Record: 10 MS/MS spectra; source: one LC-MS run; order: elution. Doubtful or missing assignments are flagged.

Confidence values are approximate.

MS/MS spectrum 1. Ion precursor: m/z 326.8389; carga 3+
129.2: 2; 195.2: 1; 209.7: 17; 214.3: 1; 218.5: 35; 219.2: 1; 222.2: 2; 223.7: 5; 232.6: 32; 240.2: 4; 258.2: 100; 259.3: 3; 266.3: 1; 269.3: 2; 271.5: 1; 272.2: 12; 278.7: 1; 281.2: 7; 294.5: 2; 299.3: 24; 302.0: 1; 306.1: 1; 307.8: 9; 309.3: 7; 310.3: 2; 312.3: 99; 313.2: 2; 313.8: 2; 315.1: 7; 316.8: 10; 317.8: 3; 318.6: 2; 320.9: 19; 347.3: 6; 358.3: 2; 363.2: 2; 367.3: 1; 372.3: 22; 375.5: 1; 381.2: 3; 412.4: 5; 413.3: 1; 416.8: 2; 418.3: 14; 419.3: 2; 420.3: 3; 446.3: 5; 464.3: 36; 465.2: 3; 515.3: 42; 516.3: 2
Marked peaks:
258.2  y5^2+
515.3  y5
464.3  b5
232.6  b5^2+
372.3  b8-H2O^2+
320.9  p-H2O^3+
209.7  y4^2+
418.3  y4
272.2  b6-H2O^2+
316.8  b7^2+
307.8  b7-H2O^2+ or y9^3+
281.2  b6^2+
347.3  y3
446.3  b5-H2O
223.7  b5-H2O^2+
381.2  b8^2+
465.2  b5 13C
129.2  y1-H2O
516.3  y5 13C
419.3  y4 13C
Top hit: GHAPTPAEAK, 0.99
Mods: none; Mass error: +1.9 ppm; Share of listed intensity explained: 61%; Backbone bonds with an ion: 4 of 9; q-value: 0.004; Specificity: one end was not made by the enzyme

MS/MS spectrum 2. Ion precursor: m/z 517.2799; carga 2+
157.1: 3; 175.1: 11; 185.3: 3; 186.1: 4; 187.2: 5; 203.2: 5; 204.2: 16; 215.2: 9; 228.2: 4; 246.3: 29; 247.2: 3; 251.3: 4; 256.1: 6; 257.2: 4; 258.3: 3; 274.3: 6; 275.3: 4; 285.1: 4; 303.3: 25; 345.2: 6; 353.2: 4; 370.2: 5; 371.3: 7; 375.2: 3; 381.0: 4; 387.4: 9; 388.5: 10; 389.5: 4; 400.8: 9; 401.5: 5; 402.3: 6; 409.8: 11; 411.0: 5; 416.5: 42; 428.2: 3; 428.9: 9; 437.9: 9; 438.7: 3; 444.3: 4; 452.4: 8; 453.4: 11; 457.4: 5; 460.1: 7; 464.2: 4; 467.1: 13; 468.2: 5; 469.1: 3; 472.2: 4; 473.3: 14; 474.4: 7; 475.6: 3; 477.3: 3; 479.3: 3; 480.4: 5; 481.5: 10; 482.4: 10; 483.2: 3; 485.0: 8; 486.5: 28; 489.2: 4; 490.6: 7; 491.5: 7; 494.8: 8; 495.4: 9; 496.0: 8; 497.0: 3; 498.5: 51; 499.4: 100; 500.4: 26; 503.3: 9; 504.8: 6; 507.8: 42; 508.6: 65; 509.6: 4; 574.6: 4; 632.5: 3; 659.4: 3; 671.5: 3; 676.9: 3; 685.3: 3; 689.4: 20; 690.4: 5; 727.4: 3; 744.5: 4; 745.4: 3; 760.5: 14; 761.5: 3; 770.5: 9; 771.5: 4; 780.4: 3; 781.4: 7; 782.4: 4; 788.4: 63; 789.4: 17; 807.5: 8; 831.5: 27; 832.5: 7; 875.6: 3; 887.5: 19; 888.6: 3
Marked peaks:
508.6  p-H2O^2+
788.4  b8
416.5  y8^2+
246.3  y2
831.5  y8
689.4  y6
887.5  b9
789.4  b8 13C
760.5  y7
467.1  y9^2+
175.1  a2
770.5  b8-H2O
503.3  y4
832.5  y8 13C
256.1  b3-H2O
345.2  b4
402.3  b5
203.2  b2
690.4  y6 13C
228.2  y2-H2O
771.5  b8-H2O 13C
375.2  y3
761.5  y7 13C
888.6  b9 13C
659.4  b7
632.5  y5
671.5  y6-H2O
Top hit: TTAAGEKEVK, 0.99
Mods: none; Mass error: +0.1 ppm; Share of listed intensity explained: 38%; Backbone bonds with an ion: 9 of 9; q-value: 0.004; Specificity: one end was not made by the enzyme

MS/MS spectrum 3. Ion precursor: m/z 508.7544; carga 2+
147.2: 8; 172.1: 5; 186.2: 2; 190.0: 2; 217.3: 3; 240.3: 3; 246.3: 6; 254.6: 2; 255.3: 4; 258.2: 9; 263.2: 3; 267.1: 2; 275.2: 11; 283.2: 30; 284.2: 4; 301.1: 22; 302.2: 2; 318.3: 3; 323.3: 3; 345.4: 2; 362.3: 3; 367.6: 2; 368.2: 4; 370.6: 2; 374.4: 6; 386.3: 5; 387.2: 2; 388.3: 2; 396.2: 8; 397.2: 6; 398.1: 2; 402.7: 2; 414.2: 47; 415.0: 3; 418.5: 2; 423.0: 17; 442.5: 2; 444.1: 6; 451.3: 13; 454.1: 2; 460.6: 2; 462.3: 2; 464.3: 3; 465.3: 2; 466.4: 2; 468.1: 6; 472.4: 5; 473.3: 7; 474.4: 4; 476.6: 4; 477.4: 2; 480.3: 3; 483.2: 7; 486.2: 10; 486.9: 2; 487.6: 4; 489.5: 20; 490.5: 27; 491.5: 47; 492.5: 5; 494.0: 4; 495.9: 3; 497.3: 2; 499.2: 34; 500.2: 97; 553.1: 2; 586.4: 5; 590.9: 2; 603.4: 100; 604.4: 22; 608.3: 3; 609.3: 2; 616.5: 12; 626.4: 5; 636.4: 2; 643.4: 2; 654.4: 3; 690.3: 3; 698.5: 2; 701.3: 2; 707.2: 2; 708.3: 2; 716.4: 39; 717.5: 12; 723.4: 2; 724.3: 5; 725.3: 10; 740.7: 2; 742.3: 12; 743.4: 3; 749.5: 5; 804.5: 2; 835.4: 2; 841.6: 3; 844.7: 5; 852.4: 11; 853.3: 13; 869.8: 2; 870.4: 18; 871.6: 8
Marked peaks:
603.4  y5
414.2  b4
716.4  y6
283.2  b3-H2O
604.4  y5 13C
301.1  b3
489.5  y4
870.4  b8
423.0  y7^2+
853.3  b8-NH3
451.3  y8^2+
742.3  b7
717.5  y6 13C
852.4  b8-H2O
275.2  y2
725.3  b7-NH3
258.2  y2-NH3
147.2  y1
871.6  b8 13C
396.2  b4-H2O
374.4  y3
724.3  b7-H2O
743.4  b7 13C
415.0  b4 13C
698.5  y6-H2O
643.4  b6
Top hit: N(deam)GQINDVQK, 0.98
Mods: deamidation on N1; Mass error: +0.8 ppm; Share of listed intensity explained: 50%; Backbone bonds with an ion: 8 of 8; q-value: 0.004

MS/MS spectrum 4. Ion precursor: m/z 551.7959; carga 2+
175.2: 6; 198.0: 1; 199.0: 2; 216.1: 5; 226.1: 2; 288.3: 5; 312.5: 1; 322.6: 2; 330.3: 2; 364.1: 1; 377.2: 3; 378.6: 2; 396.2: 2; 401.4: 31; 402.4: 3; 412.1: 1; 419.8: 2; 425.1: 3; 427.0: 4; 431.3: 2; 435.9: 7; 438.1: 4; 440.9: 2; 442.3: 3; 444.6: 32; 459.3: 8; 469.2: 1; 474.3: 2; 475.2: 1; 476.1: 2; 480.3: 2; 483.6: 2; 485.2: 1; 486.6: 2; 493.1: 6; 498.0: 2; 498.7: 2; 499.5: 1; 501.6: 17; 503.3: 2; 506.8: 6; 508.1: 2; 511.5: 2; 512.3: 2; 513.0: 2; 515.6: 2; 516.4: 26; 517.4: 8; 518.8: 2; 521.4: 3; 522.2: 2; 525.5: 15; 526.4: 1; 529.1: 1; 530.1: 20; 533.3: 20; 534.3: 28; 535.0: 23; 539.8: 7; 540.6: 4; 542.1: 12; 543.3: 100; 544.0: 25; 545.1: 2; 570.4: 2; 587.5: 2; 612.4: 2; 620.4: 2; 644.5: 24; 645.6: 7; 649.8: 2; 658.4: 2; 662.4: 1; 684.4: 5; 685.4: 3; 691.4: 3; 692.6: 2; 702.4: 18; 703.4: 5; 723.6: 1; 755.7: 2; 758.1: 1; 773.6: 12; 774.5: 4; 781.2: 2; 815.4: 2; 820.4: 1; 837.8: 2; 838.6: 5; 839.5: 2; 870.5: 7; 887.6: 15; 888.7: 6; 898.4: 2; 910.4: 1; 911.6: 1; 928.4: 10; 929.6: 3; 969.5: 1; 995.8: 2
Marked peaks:
444.6  y7^2+
401.4  y3
516.4  y4
644.5  y5
702.4  b6
501.6  y8^2+
887.6  y7
773.6  y6
928.4  b8
517.4  y4 13C
459.3  b4
645.6  y5 13C
870.5  y7-NH3
888.7  y7 13C
175.2  y1
216.1  b2
288.3  y2
703.4  b6 13C
684.4  b6-H2O
774.5  y6 13C
402.4  y3 13C
929.6  b8 13C
442.3  b4-NH3
Top hit: TNNEKDLIR, 0.99
Mods: none; Mass error: -0.5 ppm; Share of listed intensity explained: 40%; Backbone bonds with an ion: 8 of 8; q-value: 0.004; Specificity: one end was not made by the enzyme

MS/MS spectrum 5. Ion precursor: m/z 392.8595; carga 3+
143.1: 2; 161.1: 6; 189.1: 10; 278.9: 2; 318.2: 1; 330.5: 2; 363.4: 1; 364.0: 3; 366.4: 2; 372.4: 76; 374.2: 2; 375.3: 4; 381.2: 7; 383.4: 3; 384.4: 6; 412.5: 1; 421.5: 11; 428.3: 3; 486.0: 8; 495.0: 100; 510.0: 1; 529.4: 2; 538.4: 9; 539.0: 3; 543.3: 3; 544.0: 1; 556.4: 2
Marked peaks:
495.0  y9^2+
421.5  y8^2+
189.1  b2
538.4  y10^2+
161.1  a2
375.3  b7^2+
364.0  y7^2+
428.3  y4
Top hit: TSFN(deam)GLQGHSK, 0.90
Mods: deamidation on N4; Mass error: -0.4 ppm; Share of listed intensity explained: 54%; Backbone bonds with an ion: 5 of 10; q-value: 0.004

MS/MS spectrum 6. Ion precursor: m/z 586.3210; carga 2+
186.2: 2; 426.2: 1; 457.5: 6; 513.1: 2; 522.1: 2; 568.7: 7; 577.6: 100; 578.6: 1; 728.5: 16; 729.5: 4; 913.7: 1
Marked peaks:
577.6  p-H2O^2+
728.5  y7
457.5  y9^2+
729.5  y7 13C
522.1  y10^2+
426.2  b4-H2O
Top hit: EEGKPVQGSLK, 0.90
Mods: none; Mass error: +2.6 ppm; Share of listed intensity explained: 91%; Backbone bonds with an ion: 3 of 10; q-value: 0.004; Specificity: one end was not made by the enzyme

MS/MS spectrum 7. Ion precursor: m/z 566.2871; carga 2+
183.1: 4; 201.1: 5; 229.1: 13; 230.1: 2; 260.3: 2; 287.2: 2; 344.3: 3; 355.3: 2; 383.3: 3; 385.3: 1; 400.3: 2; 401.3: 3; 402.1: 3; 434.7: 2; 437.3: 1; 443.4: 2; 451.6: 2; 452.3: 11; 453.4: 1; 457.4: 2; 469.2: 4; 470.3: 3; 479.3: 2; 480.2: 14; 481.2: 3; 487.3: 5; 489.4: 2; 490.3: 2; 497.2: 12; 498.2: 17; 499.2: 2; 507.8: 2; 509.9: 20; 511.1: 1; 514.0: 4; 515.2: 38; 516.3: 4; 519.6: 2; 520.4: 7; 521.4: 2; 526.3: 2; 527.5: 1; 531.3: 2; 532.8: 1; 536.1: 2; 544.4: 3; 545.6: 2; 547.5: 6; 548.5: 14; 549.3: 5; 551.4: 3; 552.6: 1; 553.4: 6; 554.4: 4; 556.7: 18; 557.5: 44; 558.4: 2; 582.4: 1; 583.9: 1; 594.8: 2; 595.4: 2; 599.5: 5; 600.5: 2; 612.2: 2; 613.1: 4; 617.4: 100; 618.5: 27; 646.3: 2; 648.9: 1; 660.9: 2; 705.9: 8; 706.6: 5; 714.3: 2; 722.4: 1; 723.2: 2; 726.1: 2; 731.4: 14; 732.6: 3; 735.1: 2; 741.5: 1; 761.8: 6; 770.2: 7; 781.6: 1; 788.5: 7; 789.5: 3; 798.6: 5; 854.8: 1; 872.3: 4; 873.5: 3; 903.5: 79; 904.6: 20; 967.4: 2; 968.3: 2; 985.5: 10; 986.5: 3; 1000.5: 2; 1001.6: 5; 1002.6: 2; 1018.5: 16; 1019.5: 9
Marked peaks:
617.4  y5
903.5  y8
557.5  p-H2O^2+
515.2  b5
618.5  y5 13C
509.9  y9^2+
904.6  y8 13C
498.2  b5-NH3
1018.5  y9
731.4  y6
229.1  b2
497.2  b5-H2O
452.3  y8^2+
985.5  b9
1019.5  y9 13C
788.5  y7
520.4  y4
201.1  a2
487.3  a5
516.3  b5 13C
872.3  b8
789.5  y7 13C
986.5  b9 13C
401.3  b4
732.6  y6 13C
383.3  b4-H2O
344.3  b3
967.4  b9-H2O
260.3  y2
968.3  b9-H2O 13C
499.2  b5-NH3 13C
521.4  y4 13C
Top hit: IDN(deam)GNPPYLK, 0.99
Mods: deamidation on N3; Mass error: -1.0 ppm; Share of listed intensity explained: 69%; Backbone bonds with an ion: 8 of 9; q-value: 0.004

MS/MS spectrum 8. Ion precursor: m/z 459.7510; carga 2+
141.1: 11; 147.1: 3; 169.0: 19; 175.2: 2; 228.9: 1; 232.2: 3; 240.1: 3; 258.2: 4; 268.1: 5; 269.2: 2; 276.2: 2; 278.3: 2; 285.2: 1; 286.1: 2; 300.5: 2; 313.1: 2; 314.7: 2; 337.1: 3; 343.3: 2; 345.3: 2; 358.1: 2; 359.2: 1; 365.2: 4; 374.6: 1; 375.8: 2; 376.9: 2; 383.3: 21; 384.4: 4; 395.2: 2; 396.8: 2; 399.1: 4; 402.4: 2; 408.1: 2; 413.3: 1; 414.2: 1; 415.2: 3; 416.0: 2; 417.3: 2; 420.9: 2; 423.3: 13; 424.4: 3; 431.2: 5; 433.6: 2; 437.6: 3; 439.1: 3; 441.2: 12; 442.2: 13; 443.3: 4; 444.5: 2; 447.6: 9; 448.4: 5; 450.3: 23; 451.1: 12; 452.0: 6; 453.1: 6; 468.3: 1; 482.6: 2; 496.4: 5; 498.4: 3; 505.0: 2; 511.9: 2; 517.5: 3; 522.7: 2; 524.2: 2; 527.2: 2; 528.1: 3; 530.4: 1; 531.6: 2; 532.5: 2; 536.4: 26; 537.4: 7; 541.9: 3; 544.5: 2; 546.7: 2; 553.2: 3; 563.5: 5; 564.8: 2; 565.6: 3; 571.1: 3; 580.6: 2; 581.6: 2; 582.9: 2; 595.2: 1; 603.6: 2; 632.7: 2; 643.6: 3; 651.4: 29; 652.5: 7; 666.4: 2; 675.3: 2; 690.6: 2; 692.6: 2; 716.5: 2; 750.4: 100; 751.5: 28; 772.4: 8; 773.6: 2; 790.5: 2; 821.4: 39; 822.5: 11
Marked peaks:
750.4  y6
821.4  y7
651.4  y5
751.5  y6 13C
536.4  y4
383.3  b4
169.0  b2
423.3  y3
141.1  a2
822.5  y7 13C
772.4  b7
537.4  y4 13C
652.5  y5 13C
496.4  b5
268.1  b3
384.4  b4 13C
258.2  y2-H2O
365.2  b4-H2O
424.4  y3 13C
147.1  y1
643.6  b6
276.2  y2
773.6  b7 13C
Top hit: PAVDLFEK, 0.99
Mods: none; Mass error: +1.8 ppm; Share of listed intensity explained: 60%; Backbone bonds with an ion: 7 of 7; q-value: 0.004; Specificity: one end was not made by the enzyme

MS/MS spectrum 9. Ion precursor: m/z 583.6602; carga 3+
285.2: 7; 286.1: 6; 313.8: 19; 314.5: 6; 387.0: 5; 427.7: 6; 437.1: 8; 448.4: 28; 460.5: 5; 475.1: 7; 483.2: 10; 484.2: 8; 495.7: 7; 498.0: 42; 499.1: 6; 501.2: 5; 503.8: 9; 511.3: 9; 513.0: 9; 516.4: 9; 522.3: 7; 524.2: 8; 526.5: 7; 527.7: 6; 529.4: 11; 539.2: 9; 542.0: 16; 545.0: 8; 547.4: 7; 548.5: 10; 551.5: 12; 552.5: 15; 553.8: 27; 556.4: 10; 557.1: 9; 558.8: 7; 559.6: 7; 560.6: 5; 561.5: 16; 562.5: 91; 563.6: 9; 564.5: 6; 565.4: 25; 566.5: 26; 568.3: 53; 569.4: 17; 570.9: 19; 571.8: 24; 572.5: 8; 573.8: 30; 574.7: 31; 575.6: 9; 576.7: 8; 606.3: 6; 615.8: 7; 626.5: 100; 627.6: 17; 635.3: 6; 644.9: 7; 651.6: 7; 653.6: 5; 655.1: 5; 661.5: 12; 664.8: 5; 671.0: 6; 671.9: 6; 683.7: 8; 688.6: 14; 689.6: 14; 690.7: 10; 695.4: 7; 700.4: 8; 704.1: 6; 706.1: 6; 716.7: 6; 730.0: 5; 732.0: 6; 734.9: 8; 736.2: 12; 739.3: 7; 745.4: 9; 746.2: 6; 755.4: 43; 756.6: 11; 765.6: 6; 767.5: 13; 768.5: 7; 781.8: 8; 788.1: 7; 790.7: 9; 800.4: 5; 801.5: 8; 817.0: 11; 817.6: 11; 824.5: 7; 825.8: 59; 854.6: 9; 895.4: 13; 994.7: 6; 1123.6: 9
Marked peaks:
626.5  y5
562.5  b10^2+
825.8  y14^2+
755.4  y6
498.0  b9^2+
448.4  b8^2+
313.8  y5^2+
627.6  y5 13C
767.5  b7
895.4  b8
661.5  y11^2+
529.4  y4
756.6  y6 13C
556.4  y9^2+
1123.6  b10
854.6  y7
788.1  b14^2+
768.5  b7 13C
Top hit: VN(deam)GRPLEQVEPQILR, 0.85
Mods: deamidation on N2; Mass error: +0.4 ppm; Share of listed intensity explained: 38%; Backbone bonds with an ion: 9 of 14; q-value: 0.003

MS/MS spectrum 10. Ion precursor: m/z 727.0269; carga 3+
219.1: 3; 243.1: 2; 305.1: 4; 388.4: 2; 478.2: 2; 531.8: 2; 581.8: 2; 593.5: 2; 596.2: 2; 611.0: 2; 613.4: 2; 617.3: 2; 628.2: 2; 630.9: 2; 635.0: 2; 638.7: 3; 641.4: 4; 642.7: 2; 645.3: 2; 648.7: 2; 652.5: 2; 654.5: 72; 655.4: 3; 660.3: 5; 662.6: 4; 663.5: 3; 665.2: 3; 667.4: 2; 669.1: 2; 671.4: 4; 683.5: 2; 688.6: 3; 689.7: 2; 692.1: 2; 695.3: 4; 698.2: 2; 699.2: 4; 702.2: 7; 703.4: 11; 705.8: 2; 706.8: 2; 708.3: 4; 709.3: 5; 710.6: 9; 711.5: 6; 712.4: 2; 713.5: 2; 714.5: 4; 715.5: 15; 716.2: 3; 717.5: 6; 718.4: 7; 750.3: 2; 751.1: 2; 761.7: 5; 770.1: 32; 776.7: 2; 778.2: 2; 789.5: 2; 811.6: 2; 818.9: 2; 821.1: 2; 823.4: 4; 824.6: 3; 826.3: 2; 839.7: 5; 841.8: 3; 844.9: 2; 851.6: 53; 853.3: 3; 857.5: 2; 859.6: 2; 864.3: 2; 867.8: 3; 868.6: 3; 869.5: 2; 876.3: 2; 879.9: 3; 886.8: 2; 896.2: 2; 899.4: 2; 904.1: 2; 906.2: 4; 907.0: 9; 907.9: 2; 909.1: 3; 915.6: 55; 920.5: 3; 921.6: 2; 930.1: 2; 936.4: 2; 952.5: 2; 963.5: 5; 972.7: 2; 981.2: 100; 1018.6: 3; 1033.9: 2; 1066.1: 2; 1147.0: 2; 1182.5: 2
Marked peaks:
981.2  y17^2+
654.5  y17^3+
915.6  y16^2+
851.6  y15^2+
770.1  y14^2+
660.3  y6
688.6  y13^2+
219.1  b2
1018.6  b8
478.2  b4
Top hit: AFMQYYDVVMGVN(deam)KGNLTK, 0.55; alternatively AFMQYYDVVMGVNKGN(deam)LTK, 0.20

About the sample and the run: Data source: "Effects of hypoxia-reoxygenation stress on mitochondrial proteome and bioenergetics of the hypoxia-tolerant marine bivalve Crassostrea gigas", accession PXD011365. Sample source (organism): Magallana gigas. Enzyme: trypsin. Fragmentation | CID. Fragment m/z values are accurate only to about 0.5.